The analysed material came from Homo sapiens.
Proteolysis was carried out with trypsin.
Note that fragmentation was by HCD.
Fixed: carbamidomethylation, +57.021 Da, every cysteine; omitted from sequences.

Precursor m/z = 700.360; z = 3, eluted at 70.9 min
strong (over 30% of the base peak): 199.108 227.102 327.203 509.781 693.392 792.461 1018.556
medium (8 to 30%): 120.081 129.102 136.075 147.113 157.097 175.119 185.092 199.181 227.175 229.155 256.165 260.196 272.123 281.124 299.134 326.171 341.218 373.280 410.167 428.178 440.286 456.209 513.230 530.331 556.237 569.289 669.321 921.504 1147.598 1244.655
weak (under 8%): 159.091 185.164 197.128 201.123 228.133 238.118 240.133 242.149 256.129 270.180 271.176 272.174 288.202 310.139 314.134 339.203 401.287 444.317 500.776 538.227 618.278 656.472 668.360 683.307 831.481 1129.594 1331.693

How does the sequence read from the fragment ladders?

With m/z 700.360 and charge 3+, the precursor has a neutral mass of 2098.058 Da.

Start at 19.018 (water plus a proton) and follow the y series from the C-terminus:
y1 175.119: +156.101 = R
y2 288.202: +113.083 = L/I
y3 401.287: +113.085 = L/I
y4 530.331: +129.044 = E
y5 693.392: +163.061 = Y
y6 792.461: +99.069 = V
y7 921.504: +129.043 = E
y8 1018.556: +97.052 = P
y9 1147.598: +129.042 = E
y10 1244.655: +97.057 = P
y11 1331.693: +87.038 = S
Step from the last y ion to MH+: 767.37 = an unread stretch

b ladder as read from the N-terminus, with a proton (1.007) as the base:
b? 299.134: +298.127 = an unread stretch
b? 428.178: +129.044 = E
b? 556.237: +128.059 = Q
b? 669.321: +113.084 = L/I

Across the two ladders, b 669.321 to the complement of y 1331.693: 99.06 = V

These singly charged ions give only part of the sequence: [298.127 Da]EQLVSPEPEVYELLR. I and L are not distinguished.

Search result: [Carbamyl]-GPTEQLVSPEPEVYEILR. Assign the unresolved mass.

[Carbamyl]-GPT accounts for the 298.127 gap (calc. 298.128).
Total: 2098.058 Da calculated, 2098.058 Da from the precursor.

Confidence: 99%
Explained peaks: 136.075 is imm(Y); 157.097 is internal SP-CO; 175.119 is y1; 185.092 is internal SP; 199.108 is internal PT; 199.181 is internal IL-CO; 227.102 is internal PE; 227.175 is internal IL; 242.149 is internal QL; 271.176 is y2-NH3; 281.124 is b3-H2O; 288.202 is y2; 299.134 is b3; 314.134 is internal SPE; 326.171 is internal PEV; 341.218 is internal QLV; 401.287 is y3; 410.167 is b4-H2O; 428.178 is b4; 456.209 is internal PTEQ; 500.776 is y8-H2O++; 509.781 is y8++; 530.331 is y4; 538.227 is b5-H2O; 556.237 is b5; 569.289 is internal PTEQL; 618.278 is internal PEVYE; 668.360 is internal PTEQLV; 669.321 is b6; 693.392 is y5; 792.461 is y6; 921.504 is y7; 1018.556 is y8; 1129.594 is y9-H2O; 1147.598 is y9; 1244.655 is y10; 1331.693 is y11